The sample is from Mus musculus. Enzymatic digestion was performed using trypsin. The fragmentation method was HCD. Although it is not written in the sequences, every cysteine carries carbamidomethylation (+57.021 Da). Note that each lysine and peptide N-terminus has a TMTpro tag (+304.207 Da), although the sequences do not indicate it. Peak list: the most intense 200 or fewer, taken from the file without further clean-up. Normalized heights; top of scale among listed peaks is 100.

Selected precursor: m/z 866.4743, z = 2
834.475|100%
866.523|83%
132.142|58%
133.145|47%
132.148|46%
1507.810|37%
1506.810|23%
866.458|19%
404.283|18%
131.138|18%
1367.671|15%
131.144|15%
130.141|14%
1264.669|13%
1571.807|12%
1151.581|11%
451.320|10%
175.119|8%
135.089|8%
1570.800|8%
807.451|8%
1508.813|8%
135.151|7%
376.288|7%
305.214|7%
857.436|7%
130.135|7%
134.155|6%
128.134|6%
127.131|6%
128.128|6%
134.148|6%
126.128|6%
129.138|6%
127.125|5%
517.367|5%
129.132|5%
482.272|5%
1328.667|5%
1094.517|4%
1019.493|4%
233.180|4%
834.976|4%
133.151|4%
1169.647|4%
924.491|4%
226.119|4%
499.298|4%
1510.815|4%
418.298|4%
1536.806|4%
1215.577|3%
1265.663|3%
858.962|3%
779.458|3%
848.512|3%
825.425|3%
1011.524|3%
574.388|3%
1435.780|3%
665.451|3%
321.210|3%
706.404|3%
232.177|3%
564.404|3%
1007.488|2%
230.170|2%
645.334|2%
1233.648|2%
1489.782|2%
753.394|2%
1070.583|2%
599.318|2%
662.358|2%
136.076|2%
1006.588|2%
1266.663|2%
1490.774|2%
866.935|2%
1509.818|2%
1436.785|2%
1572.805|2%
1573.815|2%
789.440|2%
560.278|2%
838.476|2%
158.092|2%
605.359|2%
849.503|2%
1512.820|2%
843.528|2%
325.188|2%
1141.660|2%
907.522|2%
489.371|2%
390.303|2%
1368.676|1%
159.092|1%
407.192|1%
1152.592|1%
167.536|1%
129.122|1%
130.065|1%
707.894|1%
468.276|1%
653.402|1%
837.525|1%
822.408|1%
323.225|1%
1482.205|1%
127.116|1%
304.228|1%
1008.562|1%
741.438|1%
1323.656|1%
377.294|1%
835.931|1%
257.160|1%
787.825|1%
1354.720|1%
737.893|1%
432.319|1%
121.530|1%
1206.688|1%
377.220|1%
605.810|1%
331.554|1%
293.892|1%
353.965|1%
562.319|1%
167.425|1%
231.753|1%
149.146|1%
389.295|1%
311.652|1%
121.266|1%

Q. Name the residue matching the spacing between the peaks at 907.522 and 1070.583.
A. A gap of 163.061 fits tyrosine (Y), residue mass 163.063.

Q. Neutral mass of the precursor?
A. Neutral mass: 1730.934 Da; formula: (m/z − 1.00728) × 2.

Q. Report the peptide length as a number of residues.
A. The peptide is 12 residues long.

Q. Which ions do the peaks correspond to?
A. reporter ion (126.128), reporter ion (127.125), reporter ion (127.131), reporter ion (128.128), reporter ion (128.134), reporter ion (129.132), reporter ion (129.138), reporter ion (130.135), reporter ion (130.141), reporter ion (131.138), reporter ion (131.144), reporter ion (132.142), reporter ion (132.148), reporter ion (133.145), reporter ion (133.151), reporter ion (134.148), reporter ion (134.155), reporter ion (135.151), imm. Y (136.076), y1-NH3 (158.092), y1 (175.119), y2-NH3 (257.160), whole tag (305.214), a1 (376.288), a1 M+1 (377.294), b1 (404.283), y4-NH3 (482.272), a2 (489.371), y4 (499.298), b2 (517.367), b3 (574.388), y5-NH3 (645.334), y5 (662.358), y6 (825.425), parent-CH4SO++ (834.475), parent-CH4SO++ M+1 (834.976), b6-CH4SO (843.528), b6 (907.522), y7 (924.491), b7-CH4SO (1006.588), y8 (1011.524), b7 (1070.583), y10-CH4SO (1151.581), y10-CH4SO M+1 (1152.592), b8-CH4SO (1169.647), y10 (1215.577), b8 (1233.648), y11-CH4SO (1264.669), y11-CH4SO M+1 (1265.663), y11-CH4SO M+2 (1266.663), y11 (1328.667)

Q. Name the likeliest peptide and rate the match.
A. VIGM[Oxidation]SVYYPQVR (very strong)

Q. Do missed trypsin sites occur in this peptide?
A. Zero missed sites.

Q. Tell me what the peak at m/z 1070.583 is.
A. What appears at m/z 1070.583 is b7, namely the first 7 residues (VIGMSVY), charge 1+.